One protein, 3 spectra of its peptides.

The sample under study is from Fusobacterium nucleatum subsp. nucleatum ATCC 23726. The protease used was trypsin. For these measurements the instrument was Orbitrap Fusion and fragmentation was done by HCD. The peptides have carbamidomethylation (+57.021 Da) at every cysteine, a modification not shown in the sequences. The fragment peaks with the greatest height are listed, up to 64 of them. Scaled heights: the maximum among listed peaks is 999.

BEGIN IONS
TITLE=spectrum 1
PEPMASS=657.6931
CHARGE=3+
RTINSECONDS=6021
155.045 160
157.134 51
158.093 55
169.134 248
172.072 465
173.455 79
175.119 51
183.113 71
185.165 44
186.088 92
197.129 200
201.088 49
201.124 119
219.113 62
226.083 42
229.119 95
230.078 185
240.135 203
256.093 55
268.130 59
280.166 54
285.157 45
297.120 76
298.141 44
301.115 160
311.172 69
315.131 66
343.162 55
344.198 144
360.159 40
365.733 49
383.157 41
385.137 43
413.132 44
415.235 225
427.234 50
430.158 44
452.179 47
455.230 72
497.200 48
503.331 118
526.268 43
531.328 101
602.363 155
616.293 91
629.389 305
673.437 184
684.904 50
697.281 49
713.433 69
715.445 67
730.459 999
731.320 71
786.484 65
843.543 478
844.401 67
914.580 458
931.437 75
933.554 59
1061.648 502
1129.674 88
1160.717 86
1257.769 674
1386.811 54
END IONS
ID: GNLDNAEPVFAIGGLSLRK
Match confidence: 99%
Peaks accounted for:
* 155.045 = b(2)-NH3
* 158.093 = int. NA-CO
* 169.134 = int. PV-CO
* 172.072 = b(2)
* 183.113 = int. LS-H2O
* 186.088 = int. NA
* 197.129 = int. PV
* 201.088 = int. AE
* 201.124 = int. LS
* 219.113 = int. FA
* 229.119 = int. LD
* 230.078 = int. DN
* 268.130 = b(3)-NH3
* 285.157 = b(3)
* 297.120 = int. NAE-H2O
* 298.141 = int. AEP
* 301.115 = int. DNA
* 315.131 = int. NAE
* 343.162 = int. NLD
* 344.198 = int. PVF
* 365.733 = y(7)++
* 383.157 = b(4)-NH3
* 415.235 = int. PVFA
* 430.158 = int. DNAE
* 497.200 = b(5)-NH3
* 503.331 = y(4)
* 531.328 = y(10)++
* 629.389 = y(12)++
* 673.437 = y(6)
* 684.904 = y(13)-H2O++
* 697.281 = b(7)-NH3
* 713.433 = y(7)-NH3
* 730.459 = y(7)
* 843.543 = y(8)
* 914.580 = y(9)
* 1061.648 = y(10)
* 1160.717 = y(11)
* 1257.769 = y(12)
* 1386.811 = y(13)

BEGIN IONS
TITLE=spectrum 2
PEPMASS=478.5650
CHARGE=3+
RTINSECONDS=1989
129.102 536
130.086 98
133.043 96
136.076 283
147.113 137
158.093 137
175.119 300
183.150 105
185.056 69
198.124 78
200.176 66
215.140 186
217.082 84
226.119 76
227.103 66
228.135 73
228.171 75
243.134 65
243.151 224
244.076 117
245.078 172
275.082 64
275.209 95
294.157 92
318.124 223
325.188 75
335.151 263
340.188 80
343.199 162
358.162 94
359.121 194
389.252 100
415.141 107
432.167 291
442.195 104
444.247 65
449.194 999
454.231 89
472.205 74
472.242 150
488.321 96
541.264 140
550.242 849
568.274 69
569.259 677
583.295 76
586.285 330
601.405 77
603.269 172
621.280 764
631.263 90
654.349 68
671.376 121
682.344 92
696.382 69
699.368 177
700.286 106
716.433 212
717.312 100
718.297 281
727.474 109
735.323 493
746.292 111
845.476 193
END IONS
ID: KVDENLNATNCR
Match confidence: 99%
Peaks accounted for:
* 133.043 = imm(C(cam))
* 158.093 = y(1)-NH3
* 175.119 = y(1)
* 200.176 = a(2)
* 217.082 = int. DE-CO
* 228.135 = int. NL
* 228.171 = b(2)
* 245.078 = int. DE
* 275.082 = int. NC
* 318.124 = y(2)-NH3
* 325.188 = b(3)-H2O
* 335.151 = y(2)
* 343.199 = b(3)
* 359.121 = int. DEN
* 432.167 = y(3)-NH3
* 444.247 = a(4)
* 449.194 = y(3)
* 454.231 = b(4)-H2O
* 472.205 = int. DENL
* 472.242 = b(4)
* 541.264 = b(10)-H2O++
* 550.242 = y(4)
* 568.274 = b(5)-H2O
* 569.259 = b(5)-NH3
* 586.285 = b(5)
* 603.269 = y(5)-H2O
* 621.280 = y(5)
* 671.376 = a(6)
* 682.344 = b(6)-NH3
* 699.368 = b(6)
* 717.312 = y(6)-H2O
* 718.297 = y(6)-NH3
* 735.323 = y(6)

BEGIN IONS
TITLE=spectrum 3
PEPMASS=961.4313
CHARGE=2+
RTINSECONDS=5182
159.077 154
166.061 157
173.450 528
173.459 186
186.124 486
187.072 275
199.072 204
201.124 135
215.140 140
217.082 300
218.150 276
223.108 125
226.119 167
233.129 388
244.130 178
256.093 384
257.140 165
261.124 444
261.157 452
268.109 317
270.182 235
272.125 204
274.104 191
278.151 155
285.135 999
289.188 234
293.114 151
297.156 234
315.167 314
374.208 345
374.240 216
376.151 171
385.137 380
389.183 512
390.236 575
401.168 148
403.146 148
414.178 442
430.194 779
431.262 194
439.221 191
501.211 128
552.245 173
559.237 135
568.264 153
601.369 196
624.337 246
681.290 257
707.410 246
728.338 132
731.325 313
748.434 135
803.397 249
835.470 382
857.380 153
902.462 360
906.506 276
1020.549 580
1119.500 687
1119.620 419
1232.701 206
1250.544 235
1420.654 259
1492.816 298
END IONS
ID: DASEVGLMPYQYEYEK
Match confidence: 99%
Peaks accounted for:
* 159.077 = a(2)
* 187.072 = b(2)
* 256.093 = b(3)-H2O
* 274.104 = b(3)
* 385.137 = b(4)-H2O
* 403.146 = b(4)
* 439.221 = y(3)
* 559.237 = b(6)
* 568.264 = y(4)
* 731.325 = y(5)
* 1119.500 = y(8)
* 1250.544 = y(9)
* 1420.654 = y(11)
Likely interfering peptide: GKEDPYLVNAGAGFITAAK [z=2] - b(2) 186.124, y(2) 218.150, y(3) 289.188, b(3) 315.167, y(4) 390.236, b(4) 430.194, y(7) 707.410, b(7) 803.397, y(9) 835.470, b(8) 902.462, y(10) 906.506, y(11) 1020.549, y(12) 1119.620, y(13) 1232.701, y(15) 1492.816

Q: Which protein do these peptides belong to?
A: CRISPR-associated regulatory protein, DevR family (cst2, D5RD29).

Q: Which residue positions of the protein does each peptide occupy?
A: KVDENLNATNCR (71-82), DASEVGLMPYQYEYEK (146-161), GNLDNAEPVFAIGGLSLRK (211-229).

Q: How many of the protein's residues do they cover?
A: 47 of its 300 residues (16%).